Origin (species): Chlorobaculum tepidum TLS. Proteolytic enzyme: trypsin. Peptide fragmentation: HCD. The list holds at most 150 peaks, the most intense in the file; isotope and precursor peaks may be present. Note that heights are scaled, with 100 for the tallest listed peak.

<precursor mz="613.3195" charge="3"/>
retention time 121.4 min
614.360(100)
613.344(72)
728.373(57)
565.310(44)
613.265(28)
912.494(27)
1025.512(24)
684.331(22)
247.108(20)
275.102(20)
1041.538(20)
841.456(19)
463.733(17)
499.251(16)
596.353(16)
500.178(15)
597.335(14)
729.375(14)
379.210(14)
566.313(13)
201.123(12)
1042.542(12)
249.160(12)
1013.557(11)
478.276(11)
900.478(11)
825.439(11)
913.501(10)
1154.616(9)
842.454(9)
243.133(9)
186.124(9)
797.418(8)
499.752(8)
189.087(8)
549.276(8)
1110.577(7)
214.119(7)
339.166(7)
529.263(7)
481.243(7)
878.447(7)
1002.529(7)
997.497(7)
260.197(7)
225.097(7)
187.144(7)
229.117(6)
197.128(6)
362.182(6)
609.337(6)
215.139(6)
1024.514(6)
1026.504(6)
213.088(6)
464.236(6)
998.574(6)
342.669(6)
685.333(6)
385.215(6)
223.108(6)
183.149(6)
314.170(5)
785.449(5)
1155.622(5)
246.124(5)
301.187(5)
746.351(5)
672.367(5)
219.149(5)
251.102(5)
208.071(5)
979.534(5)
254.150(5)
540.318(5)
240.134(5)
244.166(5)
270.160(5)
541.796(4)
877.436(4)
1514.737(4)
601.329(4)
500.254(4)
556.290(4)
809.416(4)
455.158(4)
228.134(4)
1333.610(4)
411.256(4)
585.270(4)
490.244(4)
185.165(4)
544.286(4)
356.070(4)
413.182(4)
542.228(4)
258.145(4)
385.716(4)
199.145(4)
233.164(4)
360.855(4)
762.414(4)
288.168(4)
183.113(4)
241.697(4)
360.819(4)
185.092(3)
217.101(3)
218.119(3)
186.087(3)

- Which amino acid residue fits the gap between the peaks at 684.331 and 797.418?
  The distance between the peaks is 113.087, which fits the residue mass of leucine or isoleucine (L/I), 113.084.

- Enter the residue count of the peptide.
  The peptide is 16 residues long.

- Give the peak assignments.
  189.087 b2, 215.139 internal LE-CO, 223.108 internal YS-CO, 240.134 internal KE-H2O, 243.133 internal LE, 251.102 internal YS, 258.145 internal KE, 314.170 internal LEA, 342.669 b6 2+, 362.182 y3-NH3, 379.210 y3, 463.733 b8 2+, 464.236 b8 2+ M+1, 478.276 y4, 490.244 b9-H2O 2+, 499.251 b9 2+, 499.752 b9 2+ M+1, 500.254 b9 2+ M+2, 529.263 b5-H2O, 565.310 y5, 566.313 y5 M+1, 684.331 b6, 685.333 b6 M+1, 728.373 y6, 729.375 y6 M+1, 797.418 b7, 825.439 y14 2+, 841.456 y7, 842.454 y7 M+1, 912.494 y8, 913.501 y8 M+1, 997.497 b9, 1024.514 y9-NH3, 1041.538 y9, 1042.542 y9 M+1, 1110.577 b10, 1154.616 y10, 1155.622 y10 M+1

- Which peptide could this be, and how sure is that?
  STTKEHLEALYSVGFR, 99%

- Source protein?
  Coproporphyrinogen-III oxidase (hemN, Q8KFF5), residues 154 to 169.

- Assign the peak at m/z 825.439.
  The peak at m/z 825.439 belongs to y14 2+, i.e. the last 14 residues (TKEHLEALYSVGFR), charge 2+.

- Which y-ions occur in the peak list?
  y3, y4, y5, y6, y7, y8, y9, y10 and y14.